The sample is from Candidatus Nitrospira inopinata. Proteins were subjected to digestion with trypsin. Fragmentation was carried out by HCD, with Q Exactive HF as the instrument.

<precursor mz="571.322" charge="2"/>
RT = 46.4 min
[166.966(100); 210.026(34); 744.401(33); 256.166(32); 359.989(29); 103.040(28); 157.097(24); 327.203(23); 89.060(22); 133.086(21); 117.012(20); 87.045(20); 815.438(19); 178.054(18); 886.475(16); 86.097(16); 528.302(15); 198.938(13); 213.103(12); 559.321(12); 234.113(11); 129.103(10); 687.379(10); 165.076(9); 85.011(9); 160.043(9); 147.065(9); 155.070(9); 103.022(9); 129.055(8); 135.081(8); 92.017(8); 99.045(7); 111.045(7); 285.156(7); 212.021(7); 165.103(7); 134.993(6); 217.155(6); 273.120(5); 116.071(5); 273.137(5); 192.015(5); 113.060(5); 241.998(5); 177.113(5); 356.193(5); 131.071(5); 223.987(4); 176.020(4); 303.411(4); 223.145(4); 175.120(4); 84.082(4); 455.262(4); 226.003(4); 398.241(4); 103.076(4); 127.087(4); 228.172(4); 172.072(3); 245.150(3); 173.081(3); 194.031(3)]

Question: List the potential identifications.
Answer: (carb)-LVAAGGAPVTSR [probable]

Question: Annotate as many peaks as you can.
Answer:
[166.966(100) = none; 210.026(34) = none; 744.401(33) = y(8); 256.166(32) = b(2); 359.989(29) = none; 103.040(28) = none; 157.097(24) = b(1); 327.203(23) = b(3); 89.060(22) = none; 133.086(21) = none; 117.012(20) = none; 87.045(20) = none; 815.438(19) = y(9); 178.054(18) = none; 886.475(16) = y(10); 86.097(16) = immonium L/I; 528.302(15) = none; 198.938(13) = none; 213.103(12) = none; 559.321(12) = y(5); 234.113(11) = none; 129.103(10) = a(1); 687.379(10) = y(7); 165.076(9) = none; 85.011(9) = none; 160.043(9) = none; 147.065(9) = none; 155.070(9) = none; 103.022(9) = none; 129.055(8) = none; 135.081(8) = none; 92.017(8) = none; 99.045(7) = none; 111.045(7) = none; 285.156(7) = none; 212.021(7) = none; 165.103(7) = none; 134.993(6) = none; 217.155(6) = none; 273.120(5) = none; 116.071(5) = none; 273.137(5) = none; 192.015(5) = none; 113.060(5) = none; 241.998(5) = none; 177.113(5) = none; 356.193(5) = none; 131.071(5) = none; 223.987(4) = none; 176.020(4) = none; 303.411(4) = none; 223.145(4) = none; 175.120(4) = y(1); 84.082(4) = none; 455.262(4) = b(5); 226.003(4) = none; 398.241(4) = b(4); 103.076(4) = none; 127.087(4) = none; 228.172(4) = a(2); 172.072(3) = none; 245.150(3) = none; 173.081(3) = none; 194.031(3) = none]

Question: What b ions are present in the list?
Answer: b1, b2, b3, b4 and b5.

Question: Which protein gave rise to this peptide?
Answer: Putative fatty acid methyltransferase (NITINOP_2220, A0A0S4KVF1), residues 102 to 113.